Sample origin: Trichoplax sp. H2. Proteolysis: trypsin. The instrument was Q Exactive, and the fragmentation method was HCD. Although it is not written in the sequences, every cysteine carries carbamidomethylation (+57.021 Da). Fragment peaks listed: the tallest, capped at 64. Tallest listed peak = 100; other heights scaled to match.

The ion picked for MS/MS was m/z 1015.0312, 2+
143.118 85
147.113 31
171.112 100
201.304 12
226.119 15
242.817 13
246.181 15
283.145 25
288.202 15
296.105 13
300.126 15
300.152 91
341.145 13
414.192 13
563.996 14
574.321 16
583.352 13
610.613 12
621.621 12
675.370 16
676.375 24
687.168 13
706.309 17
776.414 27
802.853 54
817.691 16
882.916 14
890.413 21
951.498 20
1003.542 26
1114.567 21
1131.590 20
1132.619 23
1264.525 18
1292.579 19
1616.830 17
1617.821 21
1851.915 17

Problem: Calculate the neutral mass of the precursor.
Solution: 2028.048 Da, calculated as (m/z − 1.00728) × 2.

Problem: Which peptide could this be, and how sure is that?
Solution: AVEINGTNVQNLTTNDVVK
Confidence: 0.99
Could also be: none found

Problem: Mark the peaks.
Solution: a2+ (143.118) | y1+ (147.113) | b2+ (171.112) | y2+ (246.181) | b3+ (300.152) | y5+ (574.321) | y6+ (675.370) | y7+ (776.414) | y9+ (1003.542) | y10-NH3+ (1114.567) | y10+ (1131.590) | y15+ (1616.830) | y15+ isotope (1617.821)

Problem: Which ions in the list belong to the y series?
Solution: y1, y2, y5, y6, y7, y9, y10 and y15.

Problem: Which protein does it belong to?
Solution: PDZ domain-containing protein (TRIADDRAFT_52081, B3RLQ2, Trichoplax adhaerens), residues 169 to 187.

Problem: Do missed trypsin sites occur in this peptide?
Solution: No, none.